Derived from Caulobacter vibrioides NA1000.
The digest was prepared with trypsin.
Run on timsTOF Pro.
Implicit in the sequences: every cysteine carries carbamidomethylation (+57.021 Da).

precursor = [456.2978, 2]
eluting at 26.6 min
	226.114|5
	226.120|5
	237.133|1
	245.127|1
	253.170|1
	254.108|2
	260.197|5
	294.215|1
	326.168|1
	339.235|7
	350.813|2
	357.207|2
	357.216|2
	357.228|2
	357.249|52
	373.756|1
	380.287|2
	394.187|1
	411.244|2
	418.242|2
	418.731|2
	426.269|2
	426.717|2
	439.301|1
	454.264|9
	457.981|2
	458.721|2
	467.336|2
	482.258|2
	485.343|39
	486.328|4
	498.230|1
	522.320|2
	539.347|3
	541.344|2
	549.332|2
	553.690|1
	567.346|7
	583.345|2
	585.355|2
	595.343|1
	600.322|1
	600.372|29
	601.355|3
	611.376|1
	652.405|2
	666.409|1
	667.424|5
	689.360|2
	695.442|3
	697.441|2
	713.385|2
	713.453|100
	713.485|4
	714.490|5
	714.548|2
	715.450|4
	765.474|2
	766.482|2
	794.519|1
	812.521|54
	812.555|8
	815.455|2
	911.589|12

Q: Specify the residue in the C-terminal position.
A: Lysine, i.e. K.

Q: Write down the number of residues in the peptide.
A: Residues: 8.

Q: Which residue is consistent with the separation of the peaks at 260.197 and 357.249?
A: The distance between the peaks is 97.052, which fits the residue mass of proline (P), 97.053.

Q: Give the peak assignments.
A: 260.197 (y2); 357.249 (y3); 485.343 (y4); 600.372 (y5); 713.453 (y6); 357.228 (y6 2+); 812.521 (y7); 652.405 (b6); 765.474 (b7); 339.235 (y3-H2O); 467.336 (y4-H2O); 583.345 (y5-NH3); 695.442 (y6-H2O); 794.519 (y7-H2O); 294.215 (b3-H2O); 911.589 (prec); 454.264 (internal LDKP)

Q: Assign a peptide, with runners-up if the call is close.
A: VVLDKPIK, probability 99%

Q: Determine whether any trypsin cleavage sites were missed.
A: No.

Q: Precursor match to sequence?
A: Using the theoretical m/z of 456.2999, one obtains an error of -4.5 ppm.